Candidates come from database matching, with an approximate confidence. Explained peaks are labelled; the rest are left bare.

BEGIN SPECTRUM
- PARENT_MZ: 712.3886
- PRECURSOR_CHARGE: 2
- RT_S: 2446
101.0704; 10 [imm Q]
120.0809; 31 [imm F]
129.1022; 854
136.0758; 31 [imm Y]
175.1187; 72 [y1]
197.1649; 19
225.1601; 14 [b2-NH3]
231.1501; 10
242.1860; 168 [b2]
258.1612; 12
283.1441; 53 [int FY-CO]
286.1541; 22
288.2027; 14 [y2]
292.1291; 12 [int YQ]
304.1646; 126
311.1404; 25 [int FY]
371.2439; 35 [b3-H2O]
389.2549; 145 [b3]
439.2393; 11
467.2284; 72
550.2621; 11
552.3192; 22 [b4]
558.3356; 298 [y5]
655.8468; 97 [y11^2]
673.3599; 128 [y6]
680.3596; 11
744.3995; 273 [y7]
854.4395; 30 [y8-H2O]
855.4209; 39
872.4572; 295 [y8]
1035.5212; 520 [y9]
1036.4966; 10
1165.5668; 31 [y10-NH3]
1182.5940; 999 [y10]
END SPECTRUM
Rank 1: IKFYQADGNVLR
Probability correct: 99%
Modifications: none; Molecular formula: C65H102N18O18; Error: +0.5 ppm; Share of listed intensity explained: 73%; Cleavages seen: 9 of 11; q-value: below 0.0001; Source protein: Fruit body lectin homologue (tap1, Q50IV4); Precursor neutral mass: 1422.763 Da

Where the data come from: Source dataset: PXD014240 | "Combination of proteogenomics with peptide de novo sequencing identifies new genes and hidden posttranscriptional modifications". Organism of origin: Sordaria macrospora. Sample details: strain: R19027 (wild type); genotype: wild type; genome: PRJNA391581; material: mycelium; time: 7 days; medium: BMM liquid medium; method: trypsin digestion, pH 8. Digestion was done with trypsin.